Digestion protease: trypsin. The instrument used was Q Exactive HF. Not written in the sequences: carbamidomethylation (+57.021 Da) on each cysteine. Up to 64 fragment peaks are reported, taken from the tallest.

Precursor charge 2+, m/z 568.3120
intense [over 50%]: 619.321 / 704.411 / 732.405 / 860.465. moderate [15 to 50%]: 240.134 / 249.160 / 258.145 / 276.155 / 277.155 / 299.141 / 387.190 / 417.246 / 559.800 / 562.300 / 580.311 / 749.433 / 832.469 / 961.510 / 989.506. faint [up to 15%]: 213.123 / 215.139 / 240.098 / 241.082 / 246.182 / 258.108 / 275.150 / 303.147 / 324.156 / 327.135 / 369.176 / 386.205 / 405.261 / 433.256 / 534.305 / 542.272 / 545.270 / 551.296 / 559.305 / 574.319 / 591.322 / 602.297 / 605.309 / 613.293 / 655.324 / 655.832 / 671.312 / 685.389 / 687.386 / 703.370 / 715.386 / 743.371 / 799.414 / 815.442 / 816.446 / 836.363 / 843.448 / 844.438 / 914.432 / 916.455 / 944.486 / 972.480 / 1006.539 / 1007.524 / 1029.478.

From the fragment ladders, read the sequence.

Neutral precursor mass: 1134.609 Da, from m/z 568.3120 at charge 2+.

y ions read from the C-terminal end; the starting point is water plus a proton (19.018):
y2 276.155: +257.137 = a gap that may be E + K, or R + T (this step gives no order)
y ion 574.319: +298.164 = a stretch of undetermined residues
y ion 703.370: +129.051 = E
y ion 816.446: +113.076 = L/I
Subtract the last y ion from the whole peptide (MH+): 319.17 = a gap that may be R + Y (this step gives no order)

From a start of one proton (1.007), the b ions read from the N-terminal end:
b ion 433.256: +432.249 = a stretch of undetermined residues
b ion 562.300: +129.044 = E
b ion 619.321: +57.021 = G
b ion 732.405: +113.084 = L/I
b ion 860.465: +128.060 = Q
b ion 989.506: +129.041 = E
Final b -> MH+ less water: 128.10 = K

Reading, N- to C-terminus: {319.17}LEGLQEK (unresolved stretches are given as masses). L is written for L/I.

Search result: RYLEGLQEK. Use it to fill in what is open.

Gap 319.17 -> RY (319.164)
Peptide mass: 1134.603 Da (calculated).

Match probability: 99%
Fragment annotation:
int(QE-18)	240.098
int(YL-28)	249.160
int(QE)	258.108
y2-18	258.145
y2	276.155
int(YL)	277.155
b2-17	303.147
y3-18	386.205
y3-17	387.190
a3	405.261
b3	433.256
a4	534.305
b4-17	545.270
p-18^2	559.305
p-17^2	559.800
b4	562.300
y5	574.319
a5	591.322
b5-17	602.297
b5	619.321
y6	703.370
a6	704.411
b6	732.405
y7-17	799.414
y7	816.446
a7	832.469
b7	860.465
a8	961.510
b8-17	972.480
b8	989.506